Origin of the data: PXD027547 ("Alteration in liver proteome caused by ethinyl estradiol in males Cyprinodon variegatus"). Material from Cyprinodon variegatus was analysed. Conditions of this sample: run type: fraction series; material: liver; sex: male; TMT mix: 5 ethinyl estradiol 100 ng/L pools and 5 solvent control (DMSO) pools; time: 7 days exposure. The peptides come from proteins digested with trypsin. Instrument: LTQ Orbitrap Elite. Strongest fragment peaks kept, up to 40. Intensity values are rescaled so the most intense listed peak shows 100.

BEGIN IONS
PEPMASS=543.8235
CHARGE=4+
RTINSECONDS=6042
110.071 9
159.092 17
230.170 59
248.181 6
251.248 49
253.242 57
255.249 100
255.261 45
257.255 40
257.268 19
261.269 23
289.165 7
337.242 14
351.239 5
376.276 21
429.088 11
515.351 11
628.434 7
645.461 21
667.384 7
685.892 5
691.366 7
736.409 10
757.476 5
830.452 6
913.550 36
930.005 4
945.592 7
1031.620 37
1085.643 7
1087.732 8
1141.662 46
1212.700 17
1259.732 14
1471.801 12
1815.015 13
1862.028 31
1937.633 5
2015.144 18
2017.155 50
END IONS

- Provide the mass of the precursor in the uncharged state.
  Multiplying (m/z − 1.00728) by 4 gives a neutral mass of 2171.265 Da.

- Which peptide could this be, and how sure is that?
  [+229.1629]-NK[+229.1629]PDIDAWELRK[+229.1629]
Confidence in the match: 99%

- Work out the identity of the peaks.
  [(159.092, "immonium W"), (230.170, "tag ion"), (351.239, "b2^2"), (376.276, "y1"), (515.351, "y2-NH3"), (628.434, "y3-NH3"), (645.461, "y3"), (736.409, "y10^2"), (757.476, "y4-NH3"), (913.550, "b4"), (1031.620, "y6"), (1141.662, "b6"), (1212.700, "b7"), (1259.732, "y8"), (1471.801, "y10")]

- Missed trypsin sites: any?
  1, on the C-terminal side of R11.